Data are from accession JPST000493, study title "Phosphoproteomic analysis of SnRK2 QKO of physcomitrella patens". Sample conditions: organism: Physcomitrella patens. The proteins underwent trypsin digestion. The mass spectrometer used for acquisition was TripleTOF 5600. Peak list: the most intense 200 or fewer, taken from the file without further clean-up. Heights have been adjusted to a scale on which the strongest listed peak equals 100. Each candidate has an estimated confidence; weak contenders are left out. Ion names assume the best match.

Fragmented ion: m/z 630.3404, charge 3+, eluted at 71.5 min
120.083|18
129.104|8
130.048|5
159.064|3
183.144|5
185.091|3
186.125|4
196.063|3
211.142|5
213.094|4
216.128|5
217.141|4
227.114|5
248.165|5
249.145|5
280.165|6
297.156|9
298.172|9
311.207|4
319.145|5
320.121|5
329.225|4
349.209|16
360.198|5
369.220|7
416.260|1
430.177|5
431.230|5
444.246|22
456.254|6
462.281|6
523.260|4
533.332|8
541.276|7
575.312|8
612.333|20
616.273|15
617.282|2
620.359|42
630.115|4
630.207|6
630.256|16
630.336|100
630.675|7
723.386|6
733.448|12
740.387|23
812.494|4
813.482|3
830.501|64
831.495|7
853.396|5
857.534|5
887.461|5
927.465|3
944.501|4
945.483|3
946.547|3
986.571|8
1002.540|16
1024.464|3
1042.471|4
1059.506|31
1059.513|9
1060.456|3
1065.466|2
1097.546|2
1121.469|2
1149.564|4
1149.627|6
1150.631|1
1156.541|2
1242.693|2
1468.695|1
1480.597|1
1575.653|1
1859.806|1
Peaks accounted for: y2 +TK 248.165; y3 +T 349.209; y5 +AI 533.332; y6 +S 620.359; y7 +I 733.448; y8 +P 830.501; y10 +GD 1002.540; y11 +F 1149.627; y11(2+) 575.312; y14(2+) +PAQ 723.386; b3 +SKL 329.225; b4 +D 444.246; b6 +PA 612.333; b7 +Q 740.387; b8 +F 887.461; b9 +G 944.501; b10 +D 1059.513; y1-18 129.104; y8-18 812.494; y8-17 813.482; b3-18 311.207; b9-17 927.465; b10-17 1042.471; precursor(3+) 630.336; internal PAQ 297.156; internal PAQFGD 616.273; F immonium 120.083; precursor(3+)+i 630.675; y11+i 1150.631
Likeliest peptide: SKLDPAQFGDPISAITTK
Certainty: 99%
Runners-up: -
Molecular formula: C84H137N21O28; Share of listed intensity explained: 65%; Bonds covered: 12 of 17